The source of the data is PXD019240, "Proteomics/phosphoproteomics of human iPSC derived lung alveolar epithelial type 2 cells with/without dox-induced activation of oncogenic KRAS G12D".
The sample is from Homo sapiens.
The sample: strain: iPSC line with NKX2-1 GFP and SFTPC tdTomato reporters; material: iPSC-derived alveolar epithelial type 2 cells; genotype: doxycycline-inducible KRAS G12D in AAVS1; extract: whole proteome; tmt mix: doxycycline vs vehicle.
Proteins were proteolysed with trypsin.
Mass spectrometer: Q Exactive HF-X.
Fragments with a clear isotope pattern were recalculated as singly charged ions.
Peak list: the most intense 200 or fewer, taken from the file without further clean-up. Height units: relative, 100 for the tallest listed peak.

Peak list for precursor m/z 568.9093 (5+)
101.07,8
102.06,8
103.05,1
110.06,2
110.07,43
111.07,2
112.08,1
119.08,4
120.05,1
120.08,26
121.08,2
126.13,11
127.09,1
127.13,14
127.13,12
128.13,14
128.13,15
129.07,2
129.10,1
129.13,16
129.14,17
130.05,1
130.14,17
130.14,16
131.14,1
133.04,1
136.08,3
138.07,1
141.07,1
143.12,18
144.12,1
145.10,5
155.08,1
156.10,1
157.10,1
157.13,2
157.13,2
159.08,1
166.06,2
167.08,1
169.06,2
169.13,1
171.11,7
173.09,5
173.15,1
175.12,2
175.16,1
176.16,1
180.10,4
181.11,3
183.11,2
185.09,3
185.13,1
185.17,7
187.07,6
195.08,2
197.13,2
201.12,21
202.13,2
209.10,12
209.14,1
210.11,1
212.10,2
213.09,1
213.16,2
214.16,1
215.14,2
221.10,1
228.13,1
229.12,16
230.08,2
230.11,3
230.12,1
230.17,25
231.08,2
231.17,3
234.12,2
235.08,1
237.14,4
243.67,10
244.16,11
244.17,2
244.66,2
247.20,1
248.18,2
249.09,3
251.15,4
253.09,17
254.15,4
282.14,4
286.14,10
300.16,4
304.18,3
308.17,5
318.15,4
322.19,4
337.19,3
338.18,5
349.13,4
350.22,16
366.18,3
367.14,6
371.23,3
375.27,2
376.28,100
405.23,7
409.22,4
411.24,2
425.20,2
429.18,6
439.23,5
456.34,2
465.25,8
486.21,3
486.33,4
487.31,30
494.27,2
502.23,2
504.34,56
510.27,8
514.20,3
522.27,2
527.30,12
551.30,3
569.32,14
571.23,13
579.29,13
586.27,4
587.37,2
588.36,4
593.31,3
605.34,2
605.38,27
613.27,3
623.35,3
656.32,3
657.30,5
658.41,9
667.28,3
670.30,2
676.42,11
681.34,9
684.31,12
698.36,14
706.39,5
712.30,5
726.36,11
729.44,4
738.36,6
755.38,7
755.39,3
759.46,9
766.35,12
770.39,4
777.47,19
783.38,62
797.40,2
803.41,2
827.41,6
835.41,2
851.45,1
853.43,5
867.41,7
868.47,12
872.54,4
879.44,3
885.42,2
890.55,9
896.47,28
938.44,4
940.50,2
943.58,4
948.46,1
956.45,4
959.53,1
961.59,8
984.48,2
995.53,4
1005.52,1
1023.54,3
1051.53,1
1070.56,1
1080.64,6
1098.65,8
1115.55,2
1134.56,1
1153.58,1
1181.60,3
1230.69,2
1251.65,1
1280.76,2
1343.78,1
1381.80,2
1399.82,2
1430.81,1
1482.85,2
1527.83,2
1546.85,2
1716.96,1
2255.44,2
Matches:
- VIHDNFGIVEGLM(ox)TTVHAITATQK(tmt), confident
Mods: oxidation on M13 and a TMT 6/10/11-plex tag on K24
Calculated monoisotopic mass: 2839.5105 Da
Source protein: Glyceraldehyde-3-phosphate dehydrogenase (GAPDH, P04406)
Protein positions: 163-186
Assigned peaks: 376.28 y1+, 504.34 y2+, 605.38 y3+, 676.42 y4+, 777.47 y5+, 890.55 y6+, 961.59 y7+, 1098.65 y8+, 1399.82 y11+, 1546.85 y12+, 1716.96 y14+, 213.16 b2+, 350.22 b3+, 465.25 b4+, 579.29 b5+, 726.36 b6+, 783.38 b7+, 896.47 b8+, 995.53 b9+, 1181.60 b11+, 486.33 y2-H2O+, 487.31 y2-NH3+, 244.16 y2-NH3++, 587.37 y3-H2O+, 588.36 y3-NH3+, 658.41 y4-H2O+, 759.46 y5-H2O+, 872.54 y6-H2O+, 943.58 y7-H2O+, 1080.64 y8-H2O+, 1280.76 y10-H2O+, 1381.80 y11-H2O+, 1482.85 y12-CH4SO+, 766.35 b7-NH3+, 879.44 b8-NH3+, 1023.54 b19-H2O++, 185.17 a2+, 551.30 a5+, 698.36 a6+, 755.39 a7+, 868.47 a8+, 143.12 internal-GI-CO, 145.10 internal-TA-CO, 155.08 internal-TA-H2O, 157.13 internal-AI-CO, 159.08 internal-EG-CO, 169.06 internal-EG-H2O, 171.11 internal-GI, 173.09 internal-TA, 181.11 internal-HA-CO, 183.11 internal-TV-H2O, 185.13 internal-AI, 187.07 internal-EG, 197.13 internal-IT-H2O, 201.12 internal-TV, 209.10 internal-HA, 209.14 internal-VH-CO, 212.10 internal-TQ-H2O, 215.14 internal-IT, 221.10 internal-M(ox)T-CO, 229.12 internal-VE, 230.08 internal-DN, 230.11 internal-TQ, 231.08 internal-M(ox)T-H2O, 237.14 internal-VH, 249.09 internal-M(ox)T, 251.15 internal-IH, 253.09 internal-HD, 282.14 internal-EGL-H2O, 286.14 internal-VEG, 300.16 internal-EGL, 308.17 internal-VHA, 322.19 internal-HAI, 338.18 internal-TVH, 366.18 internal-IHD, 367.14 internal-HDN, 409.22 internal-TVHA, 439.23 internal-TTVH, 514.20 internal-HDNF, 101.07 immonium Q, 102.06 immonium E, 110.07 immonium H, 120.08 immonium F, 230.17 tag ion, 126.13 reporter ion, 127.13 reporter ion, 127.13 reporter ion, 128.13 reporter ion, 128.13 reporter ion, 129.13 reporter ion, 129.14 reporter ion, 130.14 reporter ion, 130.14 reporter ion, 131.14 reporter ion, 111.07 immonium H M+1, 121.08 immonium F M+1, 144.12 internal-GI-CO M+1, 202.13 internal-TV M+1, 210.11 internal-HA M+1, 230.12 internal-VE M+1, 231.17 tag ion M+1, 244.66 y2-NH3++ M+1